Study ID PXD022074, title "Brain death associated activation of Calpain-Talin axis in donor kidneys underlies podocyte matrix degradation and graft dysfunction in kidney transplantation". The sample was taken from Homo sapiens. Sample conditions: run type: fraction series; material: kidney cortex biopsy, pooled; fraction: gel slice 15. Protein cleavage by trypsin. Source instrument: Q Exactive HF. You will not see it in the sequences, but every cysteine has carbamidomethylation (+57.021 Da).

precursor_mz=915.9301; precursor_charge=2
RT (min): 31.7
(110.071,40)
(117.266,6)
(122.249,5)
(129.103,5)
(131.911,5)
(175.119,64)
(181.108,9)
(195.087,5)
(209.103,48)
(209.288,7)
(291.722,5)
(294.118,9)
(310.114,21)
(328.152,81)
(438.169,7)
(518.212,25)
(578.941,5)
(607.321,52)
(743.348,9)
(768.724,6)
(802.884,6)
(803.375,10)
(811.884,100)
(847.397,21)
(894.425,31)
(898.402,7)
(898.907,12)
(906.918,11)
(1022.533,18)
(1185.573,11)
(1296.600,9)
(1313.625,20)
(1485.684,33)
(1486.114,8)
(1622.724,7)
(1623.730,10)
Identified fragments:
m/z 175.119: y1
m/z 607.321: y5
m/z 894.425: y8
m/z 1022.533: y9
m/z 1185.573: y10
m/z 1313.625: y11
m/z 1485.684: y13
m/z 743.348: y13++
m/z 1622.724: y14
m/z 811.884: y14++
m/z 847.397: y15++
m/z 209.103: b2
m/z 518.212: b5
m/z 1296.600: y11-NH3
m/z 802.884: y14-H2O++
m/z 803.375: y14-NH3++
m/z 328.152: b3-H2O
m/z 181.108: a2
m/z 906.918: prec-H2O++
m/z 195.087: internal HG
m/z 310.114: internal HGD
m/z 438.169: internal HGDQ
m/z 110.071: immonium H
m/z 1623.730: y14 M+1
Possible identities: {"HAHGDQYKATDFVADR": "confident"}
PTMs: none
Chemical formula: C79H115N25O26
Bonds covered: 9 of 15
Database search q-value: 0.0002